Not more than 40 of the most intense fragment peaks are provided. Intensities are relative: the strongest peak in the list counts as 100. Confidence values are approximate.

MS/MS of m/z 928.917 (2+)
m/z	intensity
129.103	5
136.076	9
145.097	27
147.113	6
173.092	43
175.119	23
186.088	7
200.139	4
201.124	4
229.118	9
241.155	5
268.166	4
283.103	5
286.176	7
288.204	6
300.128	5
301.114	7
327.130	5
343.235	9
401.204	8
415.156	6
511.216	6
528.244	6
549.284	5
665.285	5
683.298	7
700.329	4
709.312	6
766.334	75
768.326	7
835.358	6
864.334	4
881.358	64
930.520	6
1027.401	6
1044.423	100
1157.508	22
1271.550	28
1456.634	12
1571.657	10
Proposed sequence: TALDGQNIYN(deam)GC(cam)C(cam)TLR
Match probability: 99%
Calculated monoisotopic mass: 1855.8193 Da
Explained intensity: 87%
Cleavages seen: 12 of 15
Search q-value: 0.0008
Peaks accounted for: 136.076 = immonium Y, 145.097 = a2, 173.092 = b2, 175.119 = y1, 186.088 = GQ internal, 201.124 = LD-CO internal, 229.118 = LD internal, 268.166 = b3-H2O, 286.176 = b3, 288.204 = y2, 300.128 = GQN internal, 301.114 = DGQ internal, 401.204 = b4, 415.156 = DGQN internal, 549.284 = y4, 683.298 = b7-NH3, 700.329 = b7, 709.312 = y5, 766.334 = y6, 864.334 = y7-NH3, 881.358 = y7, 1027.401 = y8-NH3, 1044.423 = y8, 1157.508 = y9, 1271.550 = y10, 1456.634 = y12, 1571.657 = y13

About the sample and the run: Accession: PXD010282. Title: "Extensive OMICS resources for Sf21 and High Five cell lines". Organisms in this study: Spodoptera frugiperda and Trichoplusia ni. Recorded for this sample: strain: Sf21; material: cells; extract: tryptic peptides, high pH reversed-phase prefractionated; method: MaxQuant Andromeda peak list, HCD FTMS. Proteins were cut into peptides with trypsin. Fragment peaks have been charge-reduced to 1+ wherever their charge could be determined.